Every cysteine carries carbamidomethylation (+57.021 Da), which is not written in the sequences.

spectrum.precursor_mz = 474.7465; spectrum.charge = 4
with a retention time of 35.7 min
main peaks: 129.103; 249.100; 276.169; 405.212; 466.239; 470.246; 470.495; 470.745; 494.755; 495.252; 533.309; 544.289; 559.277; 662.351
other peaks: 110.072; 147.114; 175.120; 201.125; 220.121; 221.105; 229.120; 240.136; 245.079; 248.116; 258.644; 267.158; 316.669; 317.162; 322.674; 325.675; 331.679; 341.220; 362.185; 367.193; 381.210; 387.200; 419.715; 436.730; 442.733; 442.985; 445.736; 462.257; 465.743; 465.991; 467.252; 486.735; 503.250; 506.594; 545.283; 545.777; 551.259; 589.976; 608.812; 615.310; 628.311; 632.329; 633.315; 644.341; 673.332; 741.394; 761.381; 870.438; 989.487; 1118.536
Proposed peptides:
- QHLRDQLDEVEKETR (confidence 0.99)
Molecular formula: C78H130N26O29; Calculated mass: 1894.9497 Da; Precursor mass error: +3.8 ppm; Intensity explained: 83%; Backbone bonds with an ion: 12 of 14; Organism: Homo sapiens; Measured neutral mass: 1894.957 Da; Order taken from the database: R4-D5, Q6-L7
Fragment annotation:
- imm. H, 110.072
- y1, 175.120
- internal LD-28, 201.125
- internal LD, 229.120
- internal DE, 245.079
- b2-18, 248.116
- b2-17, 249.100
- y4-17^2, 258.644
- y4^2, 267.158
- y2, 276.169
- b5-18^2, 316.669
- b5-17^2, 317.162
- y5-18^2, 322.674
- b5^2, 325.675
- y5^2, 331.679
- b3-17, 362.185
- y6^2, 381.210
- y3-18, 387.200
- y3, 405.212
- y7-18^2, 436.730
- y14^4, 442.733
- y14^4 M+1, 442.985
- y7^2, 445.736
- precursor-18^4, 470.246
- precursor-17^4, 470.495
- precursor-17^4 M+1, 470.745
- b8-18^2, 494.755
- b8-17^2, 495.252
- y8^2, 503.250
- y12^3, 506.594
- y4, 533.309
- y13^3, 544.289
- b9-18^2, 559.277
- y14^3, 589.976
- b10-18^2, 608.812
- y10-17^2, 615.310
- b5-18, 632.329
- b5-17, 633.315
- y5-18, 644.341
- y5, 662.351
- b11-18^2, 673.332
- b6-17, 761.381
- b8-17, 989.487
- b9-17, 1118.536

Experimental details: Organism: Homo sapiens. The protein sample was treated with trypsin for digestion. Precursors were fragmented using HCD.